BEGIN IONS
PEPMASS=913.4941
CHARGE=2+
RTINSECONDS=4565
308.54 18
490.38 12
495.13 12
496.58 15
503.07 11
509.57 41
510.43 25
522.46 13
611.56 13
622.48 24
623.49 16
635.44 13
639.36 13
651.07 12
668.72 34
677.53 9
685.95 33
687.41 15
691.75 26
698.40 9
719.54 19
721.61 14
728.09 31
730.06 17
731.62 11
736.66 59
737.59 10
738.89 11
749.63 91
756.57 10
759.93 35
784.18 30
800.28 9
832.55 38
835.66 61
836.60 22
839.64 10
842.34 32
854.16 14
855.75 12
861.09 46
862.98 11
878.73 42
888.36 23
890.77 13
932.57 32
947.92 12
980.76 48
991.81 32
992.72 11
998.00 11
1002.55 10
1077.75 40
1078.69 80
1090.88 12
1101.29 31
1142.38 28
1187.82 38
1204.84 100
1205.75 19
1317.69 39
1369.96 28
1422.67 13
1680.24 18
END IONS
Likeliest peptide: [Gln->pyro-Glu]-QLFHLNVIEPFSGTLK
Est. probability: 99%
Modifications: cyclisation to pyroglutamate on the N-terminus; Formula: C87H132N20O23; Share of listed intensity explained: 45%; Backbone bonds with an ion: 9 of 15; Precursor neutral mass: 1824.974 Da; Residues the ladder does not order: Q1-F3, P10-T14
Fragment matches: y7 at 749.63 | y8 +E at 878.73 | y9 +I at 991.81 | y9^2 at 496.58 | y10 +V at 1090.88 | y11 +N at 1204.84 | y12 +L at 1317.69 | y13^2 +H at 728.09 | b4 at 509.57 | b5 +L at 622.48 | b6 +N at 736.66 | b7 +V at 835.66 | b9 +IE at 1077.75 | b14^2 at 784.18 | b15 +L at 1680.24 | y6-17 at 635.44 | y7-18 at 731.62 | b6-17 at 719.54 | b6 M+1 at 737.59 | b7 M+1 at 836.60 | y9 M+1 at 992.72 | y11 M+1 at 1205.75

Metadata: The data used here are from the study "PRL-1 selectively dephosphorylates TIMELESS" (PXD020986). This one is from Drosophila melanogaster. Sample details: strain: S2; material: cells, immunoprecipitated gel band. Proteins were subjected to digestion with trypsin. The fragmentation method was CID, and the measurements were made on LTQ Orbitrap Elite. Low-resolution MS/MS; allow 0.5 m/z on fragment masses.